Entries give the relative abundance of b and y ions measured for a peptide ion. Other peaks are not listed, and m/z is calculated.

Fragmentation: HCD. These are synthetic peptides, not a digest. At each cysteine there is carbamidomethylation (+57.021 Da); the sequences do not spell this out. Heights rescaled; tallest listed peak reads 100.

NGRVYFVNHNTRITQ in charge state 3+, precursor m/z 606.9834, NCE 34
147.076 / 100.0 y1
248.124 / 9.8 y2
435.233 / 22.4 y7++
492.254 / 7.6 y8++
544.275 / 8.5 b9++
590.305 / 25.4 b5
601.297 / 68.7 b10++
618.357 / 19.3 y5
732.400 / 43.6 y6
737.373 / 45.8 b6
824.439 / 7.4 y13++
836.441 / 22.9 b7
869.459 / 25.5 y7
950.484 / 42.1 b8
983.502 / 16.4 y8

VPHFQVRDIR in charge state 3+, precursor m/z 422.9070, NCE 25
175.119 / 3.6 y1
197.128 / 11.3 b2
280.169 / 0.3 y4++
288.203 / 85.7 y2
329.703 / 0.4 y5++
334.187 / 4.1 b3
393.733 / 4.8 y6++
403.230 / 1.6 y3
432.746 / 0.3 b7++
467.267 / 50.6 y7++
481.256 / 2.1 b4
490.259 / 8.7 b8++
535.796 / 100.0 y8++
584.323 / 66.4 y9++
786.458 / 0.5 y6

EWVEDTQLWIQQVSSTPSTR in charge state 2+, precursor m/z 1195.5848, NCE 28
175.119 / 4.7 y1
276.167 / 2.4 y2
316.129 / 17.8 b2
363.199 / 1.2 y3
415.198 / 10.1 b3
460.251 / 100.0 y4
544.240 / 6.1 b4
561.299 / 26.4 y5
648.331 / 24.3 y6
659.267 / 4.9 b5
735.363 / 74.2 y7
760.315 / 8.0 b6
834.432 / 28.3 y8
888.373 / 14.2 b7
962.490 / 35.8 y9
1001.457 / 32.4 b8
1038.024 / 1.0 y18++
1090.549 / 71.9 y10
1187.537 / 24.5 b9
1203.633 / 58.9 y11
1300.621 / 9.7 b10
1389.712 / 57.8 y12
1428.679 / 2.4 b11
1502.796 / 15.2 y13
1556.738 / 1.3 b12
1630.855 / 3.8 y14
1655.806 / 2.8 b13
1731.902 / 2.5 y15

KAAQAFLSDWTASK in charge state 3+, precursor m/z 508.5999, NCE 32
147.113 / 7.7 y1
200.121 / 1.3 b4++
200.139 / 2.0 b2
234.145 / 21.1 y2
235.640 / 2.4 b5++
271.176 / 4.5 b3
296.658 / 1.4 y5++
305.182 / 22.7 y3
309.174 / 3.9 b6++
397.688 / 1.3 y7++
399.235 / 13.4 b4
406.230 / 33.1 y4
409.232 / 1.1 b8++
470.272 / 81.6 b5
592.309 / 44.4 y5
617.341 / 82.5 b6
707.336 / 33.0 y6
730.425 / 14.0 b7
794.368 / 100.0 y7
907.452 / 31.2 y8
932.484 / 6.8 b9
1054.520 / 1.2 y9

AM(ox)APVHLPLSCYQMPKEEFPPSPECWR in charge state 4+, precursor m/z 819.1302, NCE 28
175.119 / 8.0 y1
219.080 / 9.0 b2
290.117 / 3.8 b3
312.152 / 3.4 b6++
374.166 / 20.6 y5++
417.221 / 2.7 b8++
466.208 / 9.6 y7++
473.763 / 2.7 b9++
514.735 / 100.0 y8++
521.229 / 3.9 y3
650.271 / 2.8 y4
700.330 / 3.7 b18+++
736.381 / 13.6 b7
742.855 / 4.7 b13++
747.324 / 36.5 y5
808.375 / 5.1 b14++
829.885 / 4.4 y13++
834.356 / 13.7 y6
895.405 / 4.3 y14++
931.409 / 58.8 y7
946.518 / 3.8 b9
1028.462 / 15.1 y8
1049.992 / 16.7 b18++
1123.526 / 31.5 b19++
1484.703 / 5.1 b13
1615.743 / 8.4 b14

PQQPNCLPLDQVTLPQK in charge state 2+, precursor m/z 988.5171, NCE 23
147.113 / 4.1 y1
226.119 / 30.0 b2
275.171 / 2.9 y2
354.177 / 85.7 b3
372.224 / 100.0 y3
485.308 / 9.6 y4
586.356 / 8.8 y5
685.424 / 4.3 y6
811.932 / 11.3 y14++
813.483 / 8.5 y7
838.388 / 26.8 b7
875.961 / 19.2 y15++
1138.647 / 30.4 y10
1163.551 / 9.0 b10
1604.810 / 13.3 b14
1622.857 / 29.6 y14

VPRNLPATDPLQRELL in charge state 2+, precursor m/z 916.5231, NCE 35
132.102 / 3.7 y1
197.128 / 4.1 b2
353.230 / 4.6 b3
467.272 / 2.7 b4
580.357 / 4.8 b5
729.912 / 2.5 b13++
794.434 / 3.5 b14++
818.462 / 3.1 y14++
850.976 / 2.3 b15++
866.989 / 2.6 y15++
868.525 / 100.0 y7
964.521 / 88.8 b9
1252.690 / 13.5 y11
1479.817 / 3.2 y13

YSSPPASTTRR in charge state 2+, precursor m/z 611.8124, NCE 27
175.119 / 22.9 y1
251.103 / 4.0 b2
443.249 / 100.0 y8++
486.765 / 39.2 y9++
530.281 / 16.3 y10++
788.437 / 12.7 y7
885.490 / 5.5 y8
1048.506 / 14.9 b10

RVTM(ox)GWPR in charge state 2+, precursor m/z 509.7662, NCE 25
175.119 / 38.4 y1
258.140 / 2.8 y4++
272.172 / 22.0 y2
374.184 / 6.4 b6++
422.710 / 7.5 b7++
515.273 / 10.5 y4
561.281 / 12.3 b5
747.361 / 100.0 b6
763.356 / 12.2 y6
844.413 / 15.2 b7
862.424 / 30.3 y7

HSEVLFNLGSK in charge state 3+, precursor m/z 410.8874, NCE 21
147.113 / 3.2 y1
202.629 / 4.1 y4++
225.098 / 5.7 b2
259.650 / 10.4 y5++
291.166 / 23.5 y3
333.184 / 13.6 y6++
354.141 / 12.5 b3
357.184 / 6.2 b6++
404.250 / 21.0 y4
453.209 / 99.2 b4
518.293 / 35.7 y5
566.293 / 100.0 b5
665.362 / 25.0 y6
713.362 / 24.4 b6
827.405 / 19.6 b7